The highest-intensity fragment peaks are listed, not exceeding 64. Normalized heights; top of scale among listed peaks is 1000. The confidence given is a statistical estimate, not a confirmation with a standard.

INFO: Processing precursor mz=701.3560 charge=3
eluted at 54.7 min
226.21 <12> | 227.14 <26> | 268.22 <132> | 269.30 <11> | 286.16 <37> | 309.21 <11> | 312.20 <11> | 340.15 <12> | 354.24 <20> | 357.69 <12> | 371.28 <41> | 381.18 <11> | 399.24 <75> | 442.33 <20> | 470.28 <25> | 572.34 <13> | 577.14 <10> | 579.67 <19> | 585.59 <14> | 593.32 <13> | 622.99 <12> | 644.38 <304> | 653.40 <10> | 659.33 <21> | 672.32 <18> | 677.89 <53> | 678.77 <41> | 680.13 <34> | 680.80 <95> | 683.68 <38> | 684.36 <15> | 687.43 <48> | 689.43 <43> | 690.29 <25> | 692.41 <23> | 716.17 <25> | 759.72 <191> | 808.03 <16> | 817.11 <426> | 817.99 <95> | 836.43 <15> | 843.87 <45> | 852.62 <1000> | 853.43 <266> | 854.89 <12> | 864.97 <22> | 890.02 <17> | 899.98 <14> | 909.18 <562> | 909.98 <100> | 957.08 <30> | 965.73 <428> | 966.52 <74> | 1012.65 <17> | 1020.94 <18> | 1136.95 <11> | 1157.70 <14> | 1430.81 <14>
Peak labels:
- y15²⁺, 852.62
- y16²⁺, 909.18
- y17²⁺, 965.73
- y14²⁺, 817.11
- y17³⁺ or a7, 644.38
- y13²⁺, 759.72
- b3-H2O, 268.22
- y11²⁺, 680.80
- b4, 399.24
- y18³⁺, 677.89
- a4, 371.28
- b3, 286.16
- b5, 470.28
- y12²⁺, 716.17
Potential peptides: {"ATLLADSADSYSHFYTVLK": "high"}
Mass error: +4.5 ppm
Bond coverage: 8 of 18
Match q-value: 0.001
Organism: Trypanosoma brucei
Observed mass: 2101.046 Da
Order not fixed by the main ion series: D9-K19

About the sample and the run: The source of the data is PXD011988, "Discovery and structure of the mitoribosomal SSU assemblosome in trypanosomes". Taxonomy: Trypanosoma brucei brucei TREU927. Recorded for this sample: strain: TREU927; material: affinity-purified mitoribosomal small subunit assembly intermediate. Digest: trypsin. Acquired on LTQ Orbitrap Elite. Fragments were measured at unit resolution, so match them within 0.5 m/z.